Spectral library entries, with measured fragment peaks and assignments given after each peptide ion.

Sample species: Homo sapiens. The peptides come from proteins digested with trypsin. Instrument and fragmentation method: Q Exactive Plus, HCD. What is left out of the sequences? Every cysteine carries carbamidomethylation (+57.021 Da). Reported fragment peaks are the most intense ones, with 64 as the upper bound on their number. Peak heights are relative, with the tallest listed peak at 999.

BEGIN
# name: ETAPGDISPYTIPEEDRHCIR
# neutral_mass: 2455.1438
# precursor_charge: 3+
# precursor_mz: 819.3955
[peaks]
173.1286:201 = int. IS-CO
175.1192:289 = y1
185.0919:92 = int. SP
185.1284:81
186.0875:95
195.0760:123
199.1805:86
201.1242:177 = int. IS
204.0867:82
213.0872:356 = b2-H2O
215.1392:77 = int. TI
223.1552:109
227.1757:85
231.0976:100 = b2
238.1182:110
242.1499:113
244.1650:119
270.1085:635 = int. PGD
284.1245:147 = b3-H2O
313.1864:99
341.1458:83 = int. APGD
355.1972:164
383.1933:144 = int. PGDI
470.2247:159 = int. PGDIS
495.1812:77
606.2819:118 = y9^2+
608.2670:92
667.3450:76
667.8481:186
679.2954:145
685.0025:74
713.3295:110
719.0146:380 = y18^3+
741.3939:108 = y5
777.8788:77
778.3672:197
779.3821:92
801.4426:162
802.4328:82
809.8765:138
810.4130:187
843.4084:857 = y13^2+
849.4057:94
871.4574:99
878.4154:79 = y14-NH3^2+
886.9239:999 = y14^2+
943.4670:357 = y15^2+
950.4510:170
1000.9825:144 = y16^2+
1001.4774:196 = y16^2+ isotope
1014.4648:86
1029.4932:301 = y17^2+
1069.4961:82 = y18-NH3^2+
1078.0154:691 = y18^2+
1080.5024:110
1081.4982:169
1082.4973:170
1113.5305:102 = y19^2+
1182.5461:102
1183.5541:103
1212.5486:105
1239.6741:130
1282.6129:79
1408.6246:86
END
Certainty: 0.99